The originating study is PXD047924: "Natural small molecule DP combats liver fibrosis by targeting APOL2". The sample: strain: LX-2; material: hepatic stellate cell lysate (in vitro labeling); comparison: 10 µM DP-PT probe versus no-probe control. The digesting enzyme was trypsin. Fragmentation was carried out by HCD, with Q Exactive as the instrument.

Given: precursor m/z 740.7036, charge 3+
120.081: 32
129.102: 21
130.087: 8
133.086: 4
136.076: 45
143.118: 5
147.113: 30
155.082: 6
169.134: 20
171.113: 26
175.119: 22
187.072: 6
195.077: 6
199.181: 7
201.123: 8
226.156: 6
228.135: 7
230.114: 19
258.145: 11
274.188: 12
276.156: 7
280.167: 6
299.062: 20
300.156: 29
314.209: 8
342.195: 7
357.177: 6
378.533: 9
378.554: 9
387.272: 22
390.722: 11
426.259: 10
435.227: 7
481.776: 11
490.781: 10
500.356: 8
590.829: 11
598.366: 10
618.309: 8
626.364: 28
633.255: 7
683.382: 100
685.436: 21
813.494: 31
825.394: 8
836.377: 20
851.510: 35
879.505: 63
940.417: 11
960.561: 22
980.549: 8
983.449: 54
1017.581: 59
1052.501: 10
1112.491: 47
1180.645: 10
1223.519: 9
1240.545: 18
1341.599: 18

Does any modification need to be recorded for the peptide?
Yes. Modification entry: dioxidation on W13.

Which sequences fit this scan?
VREQLGPVTQEFW(diox)DNLEK, probable

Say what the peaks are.
- b2-NH3^2, 120.081
- y1-H2O, 129.102
- y1-NH3, 130.087
- int. LG-CO, 143.118
- y1, 147.113
- int. GP, 155.082
- int. LG, 171.113
- int. VT, 201.123
- int. NL, 228.135
- int. TQ, 230.114
- y2-H2O, 258.145
- y2, 276.156
- b6^2, 342.195
- int. NLE, 357.177
- b7^2, 390.722
- b9-H2O^2, 481.776
- b9^2, 490.781
- a5, 598.366
- y5, 618.309
- b5, 626.364
- b6, 683.382
- y6, 836.377
- a8, 851.510
- b8, 879.505
- b9, 980.549
- y7, 983.449
- y17-NH3^2, 1052.501
- y8, 1112.491
- y9-NH3, 1223.519
- y9, 1240.545
- y10, 1341.599

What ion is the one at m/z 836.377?
The signal at m/z 836.377 corresponds to y6, namely the last 6 residues (WDNLEK), charge 1+.